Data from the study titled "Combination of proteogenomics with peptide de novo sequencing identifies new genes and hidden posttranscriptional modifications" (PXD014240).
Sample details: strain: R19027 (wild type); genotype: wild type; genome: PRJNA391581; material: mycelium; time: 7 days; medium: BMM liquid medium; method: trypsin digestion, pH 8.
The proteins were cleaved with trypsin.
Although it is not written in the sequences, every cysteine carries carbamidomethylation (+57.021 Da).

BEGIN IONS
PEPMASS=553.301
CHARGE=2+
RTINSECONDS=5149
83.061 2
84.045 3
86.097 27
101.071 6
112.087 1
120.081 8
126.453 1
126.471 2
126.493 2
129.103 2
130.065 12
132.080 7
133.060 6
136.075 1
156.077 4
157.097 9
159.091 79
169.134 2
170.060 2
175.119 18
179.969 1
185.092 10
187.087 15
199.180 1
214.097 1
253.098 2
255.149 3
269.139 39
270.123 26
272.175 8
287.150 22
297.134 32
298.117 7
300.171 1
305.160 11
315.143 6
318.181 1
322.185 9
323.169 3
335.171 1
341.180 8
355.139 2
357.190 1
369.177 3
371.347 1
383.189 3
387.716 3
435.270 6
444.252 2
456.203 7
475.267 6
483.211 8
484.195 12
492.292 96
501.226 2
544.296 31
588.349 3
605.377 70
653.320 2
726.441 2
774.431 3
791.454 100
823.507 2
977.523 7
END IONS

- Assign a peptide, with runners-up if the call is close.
  QWWLGLFR [secure]

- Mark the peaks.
  84.045 Q-NH3 immonium | 86.097 L/I immonium | 101.071 a1+ | 112.087 R-NH3 immonium | 120.081 F immonium | 159.091 W immonium | 175.119 y1+ | 272.175 int. WL-CO | 287.150 a2+ | 297.134 b2-H2O+ | 298.117 b2-NH3+ | 300.171 int. WL | 305.160 y2-NH3+ | 315.143 b2+ | 318.181 int. GLF | 322.185 y2+ | 357.190 int. WLG | 387.716 y6-NH3++ | 435.270 y3+ | 475.267 y4-NH3+ | 483.211 b3-H2O+ | 484.195 b3-NH3+ | 492.292 y4+ | 501.226 b3+ | 544.296 prec-H2O++ | 588.349 y5-NH3+ | 605.377 y5+ | 653.320 b5-H2O+ | 774.431 y6-NH3+ | 791.454 y6+ | 977.523 y7+

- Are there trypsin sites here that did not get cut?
  Missed sites: 0.

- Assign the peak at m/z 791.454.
  The ion y6+ gives the peak at m/z 791.454; it corresponds to the last 6 residues (WLGLFR), charge 1+.